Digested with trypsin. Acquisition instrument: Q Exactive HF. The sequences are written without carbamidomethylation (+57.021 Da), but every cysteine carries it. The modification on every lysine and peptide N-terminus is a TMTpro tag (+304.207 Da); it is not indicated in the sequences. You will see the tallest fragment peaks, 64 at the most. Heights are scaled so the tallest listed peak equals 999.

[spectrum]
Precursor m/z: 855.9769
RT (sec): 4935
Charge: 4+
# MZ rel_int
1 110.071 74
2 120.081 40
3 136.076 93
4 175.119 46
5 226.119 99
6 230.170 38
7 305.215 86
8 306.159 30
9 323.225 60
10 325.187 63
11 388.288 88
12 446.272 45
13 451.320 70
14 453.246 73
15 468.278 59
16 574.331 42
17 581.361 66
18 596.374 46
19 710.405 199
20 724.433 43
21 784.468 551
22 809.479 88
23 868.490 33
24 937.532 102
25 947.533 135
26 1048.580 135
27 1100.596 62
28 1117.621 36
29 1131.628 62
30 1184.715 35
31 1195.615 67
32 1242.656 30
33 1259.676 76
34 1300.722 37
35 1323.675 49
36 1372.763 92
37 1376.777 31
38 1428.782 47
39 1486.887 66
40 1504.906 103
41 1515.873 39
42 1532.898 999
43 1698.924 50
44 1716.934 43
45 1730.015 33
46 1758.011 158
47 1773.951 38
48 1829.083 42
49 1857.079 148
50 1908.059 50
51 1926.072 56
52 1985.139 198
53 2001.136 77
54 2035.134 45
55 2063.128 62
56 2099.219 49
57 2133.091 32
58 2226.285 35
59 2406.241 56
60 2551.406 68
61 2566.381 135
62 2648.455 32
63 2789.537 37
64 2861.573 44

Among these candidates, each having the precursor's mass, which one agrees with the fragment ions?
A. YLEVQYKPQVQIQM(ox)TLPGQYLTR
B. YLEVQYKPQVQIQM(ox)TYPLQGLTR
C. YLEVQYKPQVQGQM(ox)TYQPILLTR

YLEVQYKPQVQIQM(ox)TYPLQGLTR, choice B.

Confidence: firm
Annotation: imm. Y (136.08), y1 (175.12), int(PQ) (226.12), cleaved tag (305.22), int(PQV) (325.19), y4 (446.27), int(PQVQ) (453.25), b1 (468.28), y5 (574.33), b2 (581.36), int(YK) (596.37), b3 (710.41), int(QYK) (724.43), y7 (784.47), b4 (809.48), b5 (937.53), y8 (947.53), y9 (1048.58), b6 (1100.60), y10 (1195.62), y11-CH4SO (1259.68), y11 (1323.68), y12-CH4SO (1372.76), a7 (1504.91), b7-NH3 (1515.87), b7 (1532.90), a9 (1730.02), b9 (1758.01), a10 (1829.08), b10 (1857.08), b11 (1985.14), b13 (2226.29)